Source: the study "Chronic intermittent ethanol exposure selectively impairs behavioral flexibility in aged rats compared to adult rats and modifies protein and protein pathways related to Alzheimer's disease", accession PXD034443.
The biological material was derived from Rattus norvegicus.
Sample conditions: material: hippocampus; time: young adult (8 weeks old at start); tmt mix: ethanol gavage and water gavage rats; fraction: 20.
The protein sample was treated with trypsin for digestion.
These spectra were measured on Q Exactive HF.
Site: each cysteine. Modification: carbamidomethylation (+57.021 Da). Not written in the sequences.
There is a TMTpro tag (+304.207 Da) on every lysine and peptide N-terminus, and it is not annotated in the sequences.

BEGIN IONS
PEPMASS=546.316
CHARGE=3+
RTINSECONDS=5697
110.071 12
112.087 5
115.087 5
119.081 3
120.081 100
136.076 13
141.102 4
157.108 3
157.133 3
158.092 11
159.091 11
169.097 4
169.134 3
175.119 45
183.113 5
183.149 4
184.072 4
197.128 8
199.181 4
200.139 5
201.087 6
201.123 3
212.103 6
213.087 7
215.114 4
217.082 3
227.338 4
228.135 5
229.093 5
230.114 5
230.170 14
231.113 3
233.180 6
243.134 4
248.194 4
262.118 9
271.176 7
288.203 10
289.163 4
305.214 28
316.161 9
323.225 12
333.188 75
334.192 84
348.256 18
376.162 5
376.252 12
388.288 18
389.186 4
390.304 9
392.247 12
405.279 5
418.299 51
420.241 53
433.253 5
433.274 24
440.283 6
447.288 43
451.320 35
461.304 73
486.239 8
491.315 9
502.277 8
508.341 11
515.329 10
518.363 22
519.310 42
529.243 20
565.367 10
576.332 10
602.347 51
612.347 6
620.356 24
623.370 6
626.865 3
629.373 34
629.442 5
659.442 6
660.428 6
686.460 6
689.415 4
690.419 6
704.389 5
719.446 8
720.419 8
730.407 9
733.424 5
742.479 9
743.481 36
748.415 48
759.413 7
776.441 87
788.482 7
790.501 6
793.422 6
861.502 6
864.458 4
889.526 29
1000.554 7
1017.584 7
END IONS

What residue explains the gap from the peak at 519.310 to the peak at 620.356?
They sit 101.046 apart, and that matches threonine (T) (residue mass 101.048).

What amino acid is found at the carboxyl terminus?
Arginine, symbol R.

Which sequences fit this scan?
DVTQIFNNILR - very strong

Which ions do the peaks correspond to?
112.087 Imm-R-NH3; 120.081 Imm-F; 157.108 y1-H2O; 158.092 y1-NH3; 175.119 y1; 271.176 y2-NH3; 288.203 y2; 305.214 whole tag; 376.162 FNN internal; 392.247 a1; 420.241 b1; 491.315 a2; 515.329 y4; 519.310 b2; 602.347 b3-H2O; 612.347 y5-NH3; 620.356 b3; 629.373 y5; 720.419 a4; 730.407 b4-H2O; 748.415 b4; 759.413 y6-NH3; 776.441 y6; 861.502 b5; 889.526 y7; 1000.554 y8-NH3; 1017.584 y8